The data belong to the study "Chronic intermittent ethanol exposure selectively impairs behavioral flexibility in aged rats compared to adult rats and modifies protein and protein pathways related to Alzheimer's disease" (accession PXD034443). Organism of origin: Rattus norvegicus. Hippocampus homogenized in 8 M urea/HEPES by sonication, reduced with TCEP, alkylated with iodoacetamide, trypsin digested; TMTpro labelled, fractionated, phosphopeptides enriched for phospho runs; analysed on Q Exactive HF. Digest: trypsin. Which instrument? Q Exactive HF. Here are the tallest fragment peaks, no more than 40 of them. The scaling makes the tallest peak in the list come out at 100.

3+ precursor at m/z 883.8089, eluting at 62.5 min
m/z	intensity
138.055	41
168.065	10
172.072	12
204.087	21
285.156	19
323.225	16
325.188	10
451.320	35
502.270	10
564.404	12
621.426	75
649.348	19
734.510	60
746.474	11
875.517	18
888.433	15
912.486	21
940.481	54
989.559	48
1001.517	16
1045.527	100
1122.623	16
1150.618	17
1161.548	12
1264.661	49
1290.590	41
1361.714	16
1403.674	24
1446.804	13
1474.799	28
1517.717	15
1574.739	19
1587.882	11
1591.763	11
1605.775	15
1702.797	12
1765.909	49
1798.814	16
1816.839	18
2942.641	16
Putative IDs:
- NGLLTDHHIC(cam)EINGQNVIGLK(tmtpro) | very high, 99%
Molecular formula: C108[13C]7H190N32[15N]2O35S
Calculated monoisotopic mass: 2648.4029 Da
Mass error: +0.7 ppm
Share of listed intensity explained: 39%
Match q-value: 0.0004
From protein: Syntenin-1 (Sdcbp, Q9JI92)
Residues: 232-252
Species: Rattus norvegicus
Neutral mass: 2648.405 Da
Order taken from the database: N1-G2, L4-H8
Peak annotations: 621.426 -> y3+, 734.510 -> y4+, 1290.590 -> b11+, 451.320 -> y1+, 1403.674 -> b12+, 285.156 -> b3+, 1574.739 -> b14+, 1816.839 -> b16+, 1001.517 -> b9+, 1798.814 -> b16-H2O+, 1517.717 -> b13+, 888.433 -> b8+, 1702.797 -> b15+, 172.072 -> b2+, 564.404 -> y2+, 1161.548 -> b10+